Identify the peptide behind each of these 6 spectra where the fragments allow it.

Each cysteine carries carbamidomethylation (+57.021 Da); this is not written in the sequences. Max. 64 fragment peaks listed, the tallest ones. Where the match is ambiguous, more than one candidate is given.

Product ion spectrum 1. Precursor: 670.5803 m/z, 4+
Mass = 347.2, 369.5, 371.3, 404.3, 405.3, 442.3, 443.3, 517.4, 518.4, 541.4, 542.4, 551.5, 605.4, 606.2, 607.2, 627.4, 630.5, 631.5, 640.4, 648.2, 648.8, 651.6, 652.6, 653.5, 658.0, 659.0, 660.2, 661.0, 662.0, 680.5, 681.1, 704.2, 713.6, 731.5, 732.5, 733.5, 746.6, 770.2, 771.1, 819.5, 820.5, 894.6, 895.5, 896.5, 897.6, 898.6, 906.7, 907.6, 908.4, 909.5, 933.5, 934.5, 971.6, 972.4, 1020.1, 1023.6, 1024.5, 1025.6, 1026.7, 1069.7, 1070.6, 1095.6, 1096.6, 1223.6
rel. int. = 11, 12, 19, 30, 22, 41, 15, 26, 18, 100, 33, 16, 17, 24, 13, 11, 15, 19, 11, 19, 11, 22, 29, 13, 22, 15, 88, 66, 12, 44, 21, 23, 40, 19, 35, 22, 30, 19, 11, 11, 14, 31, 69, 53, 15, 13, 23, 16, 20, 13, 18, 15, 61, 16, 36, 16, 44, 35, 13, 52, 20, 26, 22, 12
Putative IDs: unassigned

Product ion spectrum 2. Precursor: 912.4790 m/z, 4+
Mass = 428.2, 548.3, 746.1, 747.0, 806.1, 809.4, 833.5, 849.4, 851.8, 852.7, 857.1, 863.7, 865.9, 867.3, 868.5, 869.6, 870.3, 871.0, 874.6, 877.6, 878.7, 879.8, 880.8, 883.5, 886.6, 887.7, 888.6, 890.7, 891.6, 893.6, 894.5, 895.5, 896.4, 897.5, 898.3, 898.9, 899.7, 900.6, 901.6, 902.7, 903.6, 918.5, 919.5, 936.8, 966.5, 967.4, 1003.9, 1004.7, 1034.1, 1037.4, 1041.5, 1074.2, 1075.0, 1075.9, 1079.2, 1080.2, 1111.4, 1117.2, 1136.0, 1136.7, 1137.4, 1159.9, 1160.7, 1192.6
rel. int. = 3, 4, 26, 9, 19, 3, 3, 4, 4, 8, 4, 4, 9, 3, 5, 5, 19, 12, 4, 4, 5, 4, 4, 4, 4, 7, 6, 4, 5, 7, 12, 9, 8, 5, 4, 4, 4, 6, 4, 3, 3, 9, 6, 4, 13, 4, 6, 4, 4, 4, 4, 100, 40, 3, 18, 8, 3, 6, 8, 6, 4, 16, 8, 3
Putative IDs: no reliable match

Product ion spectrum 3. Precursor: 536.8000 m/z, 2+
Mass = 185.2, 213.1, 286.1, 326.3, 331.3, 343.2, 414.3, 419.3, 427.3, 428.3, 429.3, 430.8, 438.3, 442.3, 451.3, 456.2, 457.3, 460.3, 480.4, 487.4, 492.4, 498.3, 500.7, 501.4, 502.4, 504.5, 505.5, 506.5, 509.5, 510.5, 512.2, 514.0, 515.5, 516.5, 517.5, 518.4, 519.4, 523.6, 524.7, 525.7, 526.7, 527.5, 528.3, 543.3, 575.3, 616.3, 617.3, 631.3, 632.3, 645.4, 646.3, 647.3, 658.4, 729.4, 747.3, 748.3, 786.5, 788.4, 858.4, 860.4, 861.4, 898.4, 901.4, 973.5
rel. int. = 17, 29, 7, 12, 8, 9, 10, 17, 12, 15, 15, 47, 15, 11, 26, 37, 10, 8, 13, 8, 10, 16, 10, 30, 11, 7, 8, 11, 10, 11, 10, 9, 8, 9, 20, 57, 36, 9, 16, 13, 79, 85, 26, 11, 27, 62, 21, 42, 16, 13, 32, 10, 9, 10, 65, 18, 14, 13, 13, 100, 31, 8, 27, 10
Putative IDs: no reliable match

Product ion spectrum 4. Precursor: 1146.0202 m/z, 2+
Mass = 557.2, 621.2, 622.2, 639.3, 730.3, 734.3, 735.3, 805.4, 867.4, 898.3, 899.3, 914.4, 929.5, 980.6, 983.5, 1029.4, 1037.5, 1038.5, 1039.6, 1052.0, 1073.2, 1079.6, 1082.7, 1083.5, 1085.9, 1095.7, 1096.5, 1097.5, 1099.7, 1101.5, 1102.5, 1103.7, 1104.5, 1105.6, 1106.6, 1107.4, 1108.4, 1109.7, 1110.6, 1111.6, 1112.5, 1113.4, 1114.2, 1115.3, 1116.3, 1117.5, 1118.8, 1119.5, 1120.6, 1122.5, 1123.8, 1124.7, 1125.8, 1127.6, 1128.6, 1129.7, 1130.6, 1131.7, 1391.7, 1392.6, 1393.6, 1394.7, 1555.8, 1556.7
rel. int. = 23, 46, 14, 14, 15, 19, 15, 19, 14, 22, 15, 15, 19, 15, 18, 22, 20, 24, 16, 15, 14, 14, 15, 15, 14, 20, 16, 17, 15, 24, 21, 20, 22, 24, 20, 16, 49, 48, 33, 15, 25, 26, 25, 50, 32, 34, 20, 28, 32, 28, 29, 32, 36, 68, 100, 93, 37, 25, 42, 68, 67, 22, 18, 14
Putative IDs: no peptide assigned

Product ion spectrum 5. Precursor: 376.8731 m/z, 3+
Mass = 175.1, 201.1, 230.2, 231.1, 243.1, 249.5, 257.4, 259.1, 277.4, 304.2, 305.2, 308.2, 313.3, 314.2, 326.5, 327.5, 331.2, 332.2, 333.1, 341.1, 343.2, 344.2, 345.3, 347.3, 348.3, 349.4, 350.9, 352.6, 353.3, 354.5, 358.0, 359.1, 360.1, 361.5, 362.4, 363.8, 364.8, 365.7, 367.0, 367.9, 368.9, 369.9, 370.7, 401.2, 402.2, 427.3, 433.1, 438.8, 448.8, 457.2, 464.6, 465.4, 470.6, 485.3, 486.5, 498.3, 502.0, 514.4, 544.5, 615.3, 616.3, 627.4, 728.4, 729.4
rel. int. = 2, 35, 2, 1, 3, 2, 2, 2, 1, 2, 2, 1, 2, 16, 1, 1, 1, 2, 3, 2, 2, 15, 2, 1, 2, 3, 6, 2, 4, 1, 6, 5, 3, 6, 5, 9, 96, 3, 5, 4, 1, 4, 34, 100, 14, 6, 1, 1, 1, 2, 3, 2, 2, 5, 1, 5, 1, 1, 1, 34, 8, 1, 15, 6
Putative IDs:
- EAAELVANRR (50%)
- LQMELIPER (25%)
Another sequence also explains some of the peaks.
Peak assignments for the first candidate: 201.1 is b2 | 314.2 is y2-NH3 | 364.8 is y6++ | 370.7 is p-H2O+++ | 401.2 is b4 | 402.2 is b4 M+1 | 427.3 is y3-H2O | 498.3 is y4-H2O | 615.3 is y5 | 616.3 is y5 M+1 | 728.4 is y6 | 729.4 is y6 M+1

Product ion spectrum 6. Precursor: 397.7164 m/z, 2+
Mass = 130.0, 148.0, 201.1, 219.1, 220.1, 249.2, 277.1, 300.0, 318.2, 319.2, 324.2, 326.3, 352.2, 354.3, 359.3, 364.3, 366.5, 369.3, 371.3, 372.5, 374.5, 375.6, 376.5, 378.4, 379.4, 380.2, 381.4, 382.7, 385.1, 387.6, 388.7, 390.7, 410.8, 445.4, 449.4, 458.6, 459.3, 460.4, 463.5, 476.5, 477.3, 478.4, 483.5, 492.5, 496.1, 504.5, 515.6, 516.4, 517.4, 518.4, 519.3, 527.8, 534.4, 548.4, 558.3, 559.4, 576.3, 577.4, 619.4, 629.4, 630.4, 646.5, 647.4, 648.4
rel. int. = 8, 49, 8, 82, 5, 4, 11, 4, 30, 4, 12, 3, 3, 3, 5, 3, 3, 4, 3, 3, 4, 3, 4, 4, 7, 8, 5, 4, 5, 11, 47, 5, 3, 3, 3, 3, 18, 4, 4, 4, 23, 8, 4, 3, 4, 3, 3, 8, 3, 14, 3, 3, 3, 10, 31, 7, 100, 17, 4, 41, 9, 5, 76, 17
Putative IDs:
- YISIVAE (75%)
Peak assignments: 130.0 is y1-H2O | 148.0 is y1 | 201.1 is y2-H2O | 219.1 is y2 | 249.2 is a2 | 277.1 is b2 | 318.2 is y3 | 364.3 is b3 | 388.7 is p-H2O++ | 459.3 is b4-H2O | 460.4 is b4-H2O M+1 | 477.3 is b4 | 478.4 is b4 M+1 | 518.4 is y5 | 519.3 is y5 M+1 | 548.4 is a5 | 558.3 is b5-H2O | 559.4 is b5-H2O M+1 | 576.3 is b5 | 577.4 is b5 M+1 | 629.4 is b6-H2O | 630.4 is b6-H2O M+1 | 647.4 is b6 | 648.4 is b6 M+1

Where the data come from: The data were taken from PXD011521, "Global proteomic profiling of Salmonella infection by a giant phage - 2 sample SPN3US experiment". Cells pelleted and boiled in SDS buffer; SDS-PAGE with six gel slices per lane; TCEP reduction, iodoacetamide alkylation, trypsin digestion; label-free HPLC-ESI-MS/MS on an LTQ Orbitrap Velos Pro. The protease used was trypsin. Acquisition instrument: LTQ Orbitrap Velos. Fragment m/z values are accurate only to about 0.5.